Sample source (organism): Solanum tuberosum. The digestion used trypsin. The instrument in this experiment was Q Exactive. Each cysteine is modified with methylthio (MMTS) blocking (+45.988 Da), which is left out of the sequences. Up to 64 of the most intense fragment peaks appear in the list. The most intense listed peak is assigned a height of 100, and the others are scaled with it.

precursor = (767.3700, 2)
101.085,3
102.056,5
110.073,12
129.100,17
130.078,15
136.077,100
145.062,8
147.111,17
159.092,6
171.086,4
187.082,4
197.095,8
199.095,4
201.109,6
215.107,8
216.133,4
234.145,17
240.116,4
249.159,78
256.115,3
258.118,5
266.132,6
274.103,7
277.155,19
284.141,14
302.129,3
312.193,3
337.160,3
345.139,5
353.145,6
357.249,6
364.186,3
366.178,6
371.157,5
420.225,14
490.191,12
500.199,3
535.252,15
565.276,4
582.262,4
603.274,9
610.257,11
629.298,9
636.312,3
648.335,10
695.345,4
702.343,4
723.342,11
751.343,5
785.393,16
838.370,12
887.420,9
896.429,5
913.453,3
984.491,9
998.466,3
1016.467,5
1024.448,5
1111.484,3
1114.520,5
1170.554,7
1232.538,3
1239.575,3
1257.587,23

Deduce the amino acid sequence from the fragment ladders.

The precursor has m/z 767.3700 and charge 2+, which gives a neutral mass of 1532.725 Da.

y series from the C-terminal end, starting value H2O + H+ (19.018):
y1 147.111: +128.093 = K
y2 234.145: +87.034 = S
y3 420.225: +186.080 = W
y4 535.252: +115.027 = D
y5 648.335: +113.083 = L/I
y6 785.393: +137.058 = H
y7 913.453: +128.060 = Q
y8 984.491: +71.038 = A
y 1170.554: +186.063 = a gap that may be W, or A + D, or E + G (this step gives no order)
y 1257.587: +87.033 = S
Mass difference, last y ion to MH+: 276.15 = a gap that may be L/I + Y (this step gives no order)

Take a proton (1.007) as the start and read the b series from the N-terminus:
b2 277.155: +276.148 = a gap that may be L/I + Y (this step gives no order)
b3 364.186: +87.031 = S
b 1114.520: +750.334 = a gap (residues unknown)
Subtracting water and the last b ion from MH+: 401.20 = a gap (residues unknown)

So far the sequence reads [gap 276.148]S[gap 186.063]AQHLDWSK, with masses in place of the unread parts. L is written for L/I.

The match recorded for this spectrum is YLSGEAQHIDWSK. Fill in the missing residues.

- YL: calculated 276.147, observed 276.148
- GE: calculated 186.064, observed 186.063
The peptide's calculated mass is 1532.726 Da.

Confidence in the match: 0.95
Assignments:
  102.06 immonium E
  110.07 immonium H
  136.08 immonium Y
  145.06 internal SG
  147.11 y1
  159.09 immonium W
  216.13 y2-H2O
  234.15 y2
  249.16 a2
  274.10 internal SGE
  277.16 b2
  337.16 internal AQH
  345.14 internal SGEA
  364.19 b3
  366.18 internal HID
  420.23 y3
  535.25 y4
  603.27 b6-H2O
  629.30 y11^2
  648.34 y5
  785.39 y6
  896.43 y7-NH3
  913.45 y7
  984.49 y8
  1114.52 b10
  1170.55 y10
  1239.58 y11-H2O
  1257.59 y11